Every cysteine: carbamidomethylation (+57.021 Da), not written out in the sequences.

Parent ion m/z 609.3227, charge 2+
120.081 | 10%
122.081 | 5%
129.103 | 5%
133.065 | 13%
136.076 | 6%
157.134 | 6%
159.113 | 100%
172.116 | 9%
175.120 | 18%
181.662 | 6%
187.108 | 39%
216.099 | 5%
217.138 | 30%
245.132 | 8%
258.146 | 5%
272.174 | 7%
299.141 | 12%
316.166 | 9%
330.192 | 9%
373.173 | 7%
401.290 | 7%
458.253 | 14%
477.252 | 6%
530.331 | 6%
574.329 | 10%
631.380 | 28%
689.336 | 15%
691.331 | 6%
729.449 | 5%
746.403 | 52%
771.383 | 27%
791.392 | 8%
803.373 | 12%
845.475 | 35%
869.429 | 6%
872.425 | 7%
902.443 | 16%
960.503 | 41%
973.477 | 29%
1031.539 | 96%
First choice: SVADVDTELLR (near certain)
Mods: none; Chemical formula: C51H88N14O20; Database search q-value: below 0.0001; Protein's organism: Mycobacterium tuberculosis; Precursor neutral mass: 1216.631 Da; Residues the ladder does not order: S1-V2
Peak assignments:
120.081 | 10% = unknown
122.081 | 5% = unknown
129.103 | 5% = unknown
133.065 | 13% = unknown
136.076 | 6% = unknown
157.134 | 6% = unknown
159.113 | 100% = a2
172.116 | 9% = unknown
175.120 | 18% = y1
181.662 | 6% = unknown
187.108 | 39% = b2
216.099 | 5% = unknown
217.138 | 30% = unknown
245.132 | 8% = unknown
258.146 | 5% = b3
272.174 | 7% = unknown
299.141 | 12% = unknown
316.166 | 9% = unknown
330.192 | 9% = unknown
373.173 | 7% = b4
401.290 | 7% = y3
458.253 | 14% = unknown
477.252 | 6% = unknown
530.331 | 6% = y4
574.329 | 10% = unknown
631.380 | 28% = y5
689.336 | 15% = unknown
691.331 | 6% = unknown
729.449 | 5% = unknown
746.403 | 52% = y6
771.383 | 27% = unknown
791.392 | 8% = unknown
803.373 | 12% = unknown
845.475 | 35% = y7
869.429 | 6% = unknown
872.425 | 7% = unknown
902.443 | 16% = unknown
960.503 | 41% = y8
973.477 | 29% = unknown
1031.539 | 96% = y9
Likely co-fragmented peptide: MITTPTDWPR (2+, m/z 609.30): b2 245.132, y2 272.174, y3 458.253, y6 771.383, y7 872.425, y8 973.477

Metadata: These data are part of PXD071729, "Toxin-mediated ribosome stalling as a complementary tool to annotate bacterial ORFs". Sample source (organism): Mycobacterium tuberculosis H37Rv. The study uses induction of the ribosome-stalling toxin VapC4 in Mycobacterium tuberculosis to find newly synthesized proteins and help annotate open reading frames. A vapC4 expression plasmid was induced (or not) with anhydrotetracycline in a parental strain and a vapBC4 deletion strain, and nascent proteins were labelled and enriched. Protein cleavage by trypsin. Instrument for these spectra: Orbitrap Eclipse.